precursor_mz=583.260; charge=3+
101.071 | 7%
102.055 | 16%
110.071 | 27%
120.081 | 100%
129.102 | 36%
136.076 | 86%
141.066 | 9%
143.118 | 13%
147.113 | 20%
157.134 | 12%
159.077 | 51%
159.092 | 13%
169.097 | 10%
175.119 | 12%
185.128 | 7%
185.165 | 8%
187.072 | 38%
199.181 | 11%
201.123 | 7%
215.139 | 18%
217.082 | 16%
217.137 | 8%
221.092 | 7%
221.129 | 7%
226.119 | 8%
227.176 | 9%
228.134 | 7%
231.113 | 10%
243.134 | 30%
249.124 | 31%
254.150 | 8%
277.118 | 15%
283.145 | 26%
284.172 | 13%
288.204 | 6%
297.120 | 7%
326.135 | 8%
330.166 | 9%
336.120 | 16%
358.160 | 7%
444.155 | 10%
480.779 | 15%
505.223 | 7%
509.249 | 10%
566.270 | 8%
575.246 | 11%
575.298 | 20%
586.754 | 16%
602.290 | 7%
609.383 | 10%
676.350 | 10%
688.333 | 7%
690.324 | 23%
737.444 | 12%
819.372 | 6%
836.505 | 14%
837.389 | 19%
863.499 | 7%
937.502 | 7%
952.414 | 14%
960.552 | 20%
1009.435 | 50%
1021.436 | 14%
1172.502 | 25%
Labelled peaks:
147.113 → y(1)
284.172 → y(2)
575.298 → y(5)
690.324 → y(6)
837.389 → y(7)
952.414 → y(8)
1009.435 → y(9)
505.223 → y(9)++
1172.502 → y(10)
586.754 → y(10)++
187.072 → b(2)
129.102 → y(1)-H2O
819.372 → y(7)-H2O
159.077 → a(2)
157.134 → int AI-CO
185.128 → int AI
215.139 → int IE-CO
221.092 → int YG
243.134 → int IE
249.124 → int EF-CO
277.118 → int EF
336.120 → int YGD
102.055 → E immonium
110.071 → H immonium
120.081 → F immonium
136.076 → Y immonium
First choice: DAIEFYGDFDGSFHK (confidence 0.99)
Modifications: none
Matched intensity: 64%
Cleavages seen: 9 of 14
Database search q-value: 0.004
Precursor neutral mass: 1746.758 Da
Residues the ladder does not order: D1-A2, I3-F5, G11-F13

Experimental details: Digestion: trypsin. MS instrument: Orbitrap Exploris 240 | fragmentation: HCD.